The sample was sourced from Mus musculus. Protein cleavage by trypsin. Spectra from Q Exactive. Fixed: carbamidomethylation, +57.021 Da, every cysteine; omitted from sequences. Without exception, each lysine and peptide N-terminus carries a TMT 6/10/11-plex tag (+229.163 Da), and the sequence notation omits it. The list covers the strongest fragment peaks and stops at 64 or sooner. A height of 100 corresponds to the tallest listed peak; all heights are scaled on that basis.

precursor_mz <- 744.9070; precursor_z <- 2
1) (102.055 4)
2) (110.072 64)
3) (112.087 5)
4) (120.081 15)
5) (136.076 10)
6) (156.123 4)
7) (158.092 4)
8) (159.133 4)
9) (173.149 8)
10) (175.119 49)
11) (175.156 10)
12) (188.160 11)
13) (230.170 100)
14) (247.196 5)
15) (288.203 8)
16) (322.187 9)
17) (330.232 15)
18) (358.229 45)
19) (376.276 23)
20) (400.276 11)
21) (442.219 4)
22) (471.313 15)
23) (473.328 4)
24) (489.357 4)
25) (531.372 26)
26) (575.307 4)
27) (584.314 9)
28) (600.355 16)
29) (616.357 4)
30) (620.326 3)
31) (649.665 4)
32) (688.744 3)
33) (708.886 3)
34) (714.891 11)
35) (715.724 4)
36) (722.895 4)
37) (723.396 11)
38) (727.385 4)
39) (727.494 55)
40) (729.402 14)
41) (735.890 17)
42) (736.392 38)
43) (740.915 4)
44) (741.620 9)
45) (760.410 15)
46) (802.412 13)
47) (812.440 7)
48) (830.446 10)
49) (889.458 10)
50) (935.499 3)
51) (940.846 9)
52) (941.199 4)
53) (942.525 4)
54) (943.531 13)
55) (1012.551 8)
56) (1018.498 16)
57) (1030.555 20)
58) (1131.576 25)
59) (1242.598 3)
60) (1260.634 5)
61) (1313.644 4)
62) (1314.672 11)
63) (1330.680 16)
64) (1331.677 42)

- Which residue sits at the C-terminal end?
  Arginine [R].

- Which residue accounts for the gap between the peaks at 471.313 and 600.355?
  A difference of 129.042 is observed; it matches glutamate (E), residue mass 129.043.

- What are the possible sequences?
  QIEETLSHFR
P(correct): 99%

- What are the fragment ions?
  imm. E 102.055 | imm. H 110.072 | imm. R-17 112.087 | imm. F 120.081 | y1-17 158.092 | y1 175.119 | intact tag 230.170 | y2 322.187 | a1 330.232 | b1 358.229 | y3-17 442.219 | b2 471.313 | b8-18^2 575.307 | b8^2 584.314 | b3 600.355 | b4 729.402 | precursor-17^2 736.392 | y6 760.410 | b5-18 812.440 | b5 830.446 | y7 889.458 | b6 943.531 | b7-18 1012.551 | y8 1018.498 | b7 1030.555 | y9 1131.576

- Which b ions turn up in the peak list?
  b1, b2, b3, b4, b5, b6, b7 and b8.

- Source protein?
  Hexokinase-1 (Hk1, P17710), residues 525 to 534.